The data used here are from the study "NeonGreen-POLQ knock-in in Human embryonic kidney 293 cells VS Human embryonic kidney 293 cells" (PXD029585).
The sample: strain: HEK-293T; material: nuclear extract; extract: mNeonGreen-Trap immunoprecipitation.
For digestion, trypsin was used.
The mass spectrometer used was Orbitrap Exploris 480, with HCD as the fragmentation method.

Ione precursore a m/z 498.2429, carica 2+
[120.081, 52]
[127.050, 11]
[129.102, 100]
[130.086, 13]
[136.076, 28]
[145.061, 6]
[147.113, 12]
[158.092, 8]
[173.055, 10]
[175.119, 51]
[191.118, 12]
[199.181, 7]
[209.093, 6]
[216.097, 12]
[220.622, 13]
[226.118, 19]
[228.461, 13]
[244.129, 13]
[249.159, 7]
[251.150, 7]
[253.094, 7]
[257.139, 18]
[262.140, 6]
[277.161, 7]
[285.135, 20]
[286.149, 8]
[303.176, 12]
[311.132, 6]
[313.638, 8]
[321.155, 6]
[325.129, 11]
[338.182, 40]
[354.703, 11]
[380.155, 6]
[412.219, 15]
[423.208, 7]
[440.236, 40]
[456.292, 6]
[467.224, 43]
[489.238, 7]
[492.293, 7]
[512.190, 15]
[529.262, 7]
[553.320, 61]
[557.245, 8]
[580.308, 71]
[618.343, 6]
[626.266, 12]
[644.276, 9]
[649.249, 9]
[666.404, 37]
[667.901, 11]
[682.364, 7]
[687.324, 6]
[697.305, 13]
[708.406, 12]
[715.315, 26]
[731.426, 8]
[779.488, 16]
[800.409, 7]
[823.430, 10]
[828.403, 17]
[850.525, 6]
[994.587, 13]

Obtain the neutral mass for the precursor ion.
A neutral mass of 994.471 Da follows from (m/z − 1.00728) × 2.

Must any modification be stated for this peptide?
The answer is no.

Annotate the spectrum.
y1 +R = 175.119; y2 +Y = 338.182; y3 +E = 467.224; y4 +I = 580.308; y5 +K = 708.406; y5²⁺ = 354.703; y6 +D = 823.430; y6²⁺ = 412.219; b2 +GD = 173.055; b5 +DKI = 529.262; y1-NH3 = 158.092; y2-NH3 = 321.155; a2 = 145.061; precursor-H2O²⁺ = 489.238; Imm-Y = 136.076

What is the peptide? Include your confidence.
* GDDKIEYR, probability 0.99

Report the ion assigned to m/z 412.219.
m/z 412.219 corresponds to y6²⁺, i.e. the last 6 residues (DKIEYR), charge 2+.